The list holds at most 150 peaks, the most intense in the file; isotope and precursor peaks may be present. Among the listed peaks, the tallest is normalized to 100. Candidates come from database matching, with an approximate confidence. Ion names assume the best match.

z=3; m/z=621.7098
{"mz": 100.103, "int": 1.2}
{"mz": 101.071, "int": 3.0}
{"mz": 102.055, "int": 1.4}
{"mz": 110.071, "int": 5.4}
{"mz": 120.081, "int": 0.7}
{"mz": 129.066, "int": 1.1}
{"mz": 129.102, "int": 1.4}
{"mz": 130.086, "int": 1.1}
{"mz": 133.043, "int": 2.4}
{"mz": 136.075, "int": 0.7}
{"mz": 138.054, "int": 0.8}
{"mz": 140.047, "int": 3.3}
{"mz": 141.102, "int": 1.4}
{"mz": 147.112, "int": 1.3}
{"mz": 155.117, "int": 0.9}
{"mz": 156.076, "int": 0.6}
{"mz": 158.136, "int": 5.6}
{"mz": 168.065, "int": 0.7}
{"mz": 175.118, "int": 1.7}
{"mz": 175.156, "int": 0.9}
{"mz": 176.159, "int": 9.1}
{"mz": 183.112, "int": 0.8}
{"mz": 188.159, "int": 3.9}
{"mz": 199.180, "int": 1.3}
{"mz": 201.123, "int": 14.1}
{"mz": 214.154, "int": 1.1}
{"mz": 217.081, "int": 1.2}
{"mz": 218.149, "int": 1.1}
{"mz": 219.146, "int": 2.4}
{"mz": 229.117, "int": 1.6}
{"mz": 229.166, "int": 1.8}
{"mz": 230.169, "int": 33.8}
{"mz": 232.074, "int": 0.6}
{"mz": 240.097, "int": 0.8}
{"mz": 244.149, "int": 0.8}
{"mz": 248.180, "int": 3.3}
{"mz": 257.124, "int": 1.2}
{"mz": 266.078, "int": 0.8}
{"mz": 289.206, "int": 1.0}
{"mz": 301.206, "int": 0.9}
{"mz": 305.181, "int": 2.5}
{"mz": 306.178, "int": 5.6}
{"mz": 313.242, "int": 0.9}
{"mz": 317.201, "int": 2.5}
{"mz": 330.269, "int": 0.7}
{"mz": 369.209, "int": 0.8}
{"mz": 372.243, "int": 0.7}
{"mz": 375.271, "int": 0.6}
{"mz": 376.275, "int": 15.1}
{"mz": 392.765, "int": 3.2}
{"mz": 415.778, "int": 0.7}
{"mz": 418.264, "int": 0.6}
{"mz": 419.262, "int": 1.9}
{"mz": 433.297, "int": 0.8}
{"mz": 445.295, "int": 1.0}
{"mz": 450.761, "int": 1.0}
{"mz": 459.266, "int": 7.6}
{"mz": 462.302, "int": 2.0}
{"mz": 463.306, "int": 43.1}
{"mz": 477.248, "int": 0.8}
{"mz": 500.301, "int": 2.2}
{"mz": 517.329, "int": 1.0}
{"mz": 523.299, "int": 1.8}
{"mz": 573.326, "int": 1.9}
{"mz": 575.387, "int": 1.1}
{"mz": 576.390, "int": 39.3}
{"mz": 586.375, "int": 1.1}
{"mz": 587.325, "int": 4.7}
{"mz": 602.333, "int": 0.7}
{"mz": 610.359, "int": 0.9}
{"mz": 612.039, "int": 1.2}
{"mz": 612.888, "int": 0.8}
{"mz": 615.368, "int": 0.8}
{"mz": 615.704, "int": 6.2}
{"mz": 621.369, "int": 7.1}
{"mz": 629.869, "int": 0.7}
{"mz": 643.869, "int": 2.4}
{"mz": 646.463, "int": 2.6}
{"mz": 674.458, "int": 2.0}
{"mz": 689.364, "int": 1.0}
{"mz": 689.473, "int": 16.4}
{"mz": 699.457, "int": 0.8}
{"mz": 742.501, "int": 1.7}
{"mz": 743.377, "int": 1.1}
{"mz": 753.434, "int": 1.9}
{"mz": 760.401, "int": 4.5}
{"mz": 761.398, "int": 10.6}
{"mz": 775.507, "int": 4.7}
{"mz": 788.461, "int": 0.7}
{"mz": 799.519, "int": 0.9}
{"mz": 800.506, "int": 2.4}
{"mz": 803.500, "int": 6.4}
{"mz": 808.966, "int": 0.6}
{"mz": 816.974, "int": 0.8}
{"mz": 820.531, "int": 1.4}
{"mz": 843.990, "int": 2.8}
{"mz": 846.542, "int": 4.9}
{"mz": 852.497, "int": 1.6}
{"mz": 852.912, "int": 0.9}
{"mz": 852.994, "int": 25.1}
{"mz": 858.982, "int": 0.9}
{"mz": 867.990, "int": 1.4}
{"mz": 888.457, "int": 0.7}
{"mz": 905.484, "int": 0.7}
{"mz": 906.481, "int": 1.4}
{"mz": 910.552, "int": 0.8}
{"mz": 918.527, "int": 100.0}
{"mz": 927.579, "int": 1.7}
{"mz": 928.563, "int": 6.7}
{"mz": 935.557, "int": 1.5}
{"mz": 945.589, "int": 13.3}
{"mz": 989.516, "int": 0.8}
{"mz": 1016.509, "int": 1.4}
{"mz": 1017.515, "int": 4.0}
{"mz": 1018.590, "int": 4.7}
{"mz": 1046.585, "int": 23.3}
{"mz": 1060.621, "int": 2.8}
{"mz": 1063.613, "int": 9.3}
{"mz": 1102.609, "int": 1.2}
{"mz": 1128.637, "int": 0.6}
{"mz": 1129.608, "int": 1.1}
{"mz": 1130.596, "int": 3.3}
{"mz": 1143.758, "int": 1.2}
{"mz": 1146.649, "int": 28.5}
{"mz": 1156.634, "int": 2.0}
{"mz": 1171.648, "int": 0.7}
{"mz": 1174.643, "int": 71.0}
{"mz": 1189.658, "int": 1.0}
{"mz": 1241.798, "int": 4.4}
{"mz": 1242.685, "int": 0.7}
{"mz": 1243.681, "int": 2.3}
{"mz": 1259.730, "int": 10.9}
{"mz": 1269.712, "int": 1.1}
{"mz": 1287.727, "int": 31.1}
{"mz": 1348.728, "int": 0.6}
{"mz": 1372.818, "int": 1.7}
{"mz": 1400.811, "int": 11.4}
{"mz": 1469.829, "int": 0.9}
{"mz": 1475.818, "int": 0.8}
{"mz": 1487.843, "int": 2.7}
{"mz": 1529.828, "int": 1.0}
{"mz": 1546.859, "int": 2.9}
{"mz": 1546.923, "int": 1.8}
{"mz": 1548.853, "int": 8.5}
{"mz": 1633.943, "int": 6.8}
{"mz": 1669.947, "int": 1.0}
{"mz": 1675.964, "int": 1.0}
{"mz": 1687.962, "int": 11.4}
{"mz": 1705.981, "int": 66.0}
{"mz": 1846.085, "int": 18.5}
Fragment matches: imm Q = 101.071; imm E = 102.055; int(IS-H2O) = 183.112; int(IS) = 201.123; whole tag = 230.169; int(QQ) = 257.124; a1 = 289.206; b1 = 317.201; y1 = 376.275; y2-H2O = 445.295; b4-H2O^2 = 450.761; y2 = 463.306; y3 = 576.390; int(K[TMT6plex]ED) = 602.333; prec-H2O^3 = 615.704; a2 = 646.463; b2 = 674.458; y4 = 689.473; a3 = 775.507; y5-H2O = 799.519; y5-NH3 = 800.506; b3 = 803.500; b4 = 918.527; y6-H2O = 927.579; y6-NH3 = 928.563; y6 = 945.589; a5 = 1018.590; b5 = 1046.585; y7 = 1060.621; a6 = 1146.649; b6-H2O = 1156.634; y8-H2O = 1171.648; b6 = 1174.643; y8 = 1189.658; a7 = 1259.730; b7-H2O = 1269.712; b7 = 1287.727; a8 = 1372.818; b8 = 1400.811; b9-H2O = 1469.829; b9 = 1487.843; y9 = 1546.923
Suggested sequence: [TMT6plex]-SK[TMT6plex]EDQQIISK[TMT6plex]
Chance of being right: 99%
Molecular formula: C73[13C]12H146N17[15N]3O25
Error: -0.3 ppm
Explained intensity: 61%
Backbone bonds with an ion: 9 of 9
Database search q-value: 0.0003
Protein match: Stalled ribosome sensor GCN1-like N-terminal domain-containing protein (NEMVEDRAFT_v1g20230, A7SAH2)
Location: 108-117
Protein's organism: Nematostella vectensis
Residues whose order the peaks leave open: none

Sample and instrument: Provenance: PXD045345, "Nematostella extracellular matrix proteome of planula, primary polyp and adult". Sample species: Nematostella vectensis. Sample details: material: decellularized mesoglea (extracellular matrix). The peptides result from digestion with trypsin. Instrument used: Q Exactive.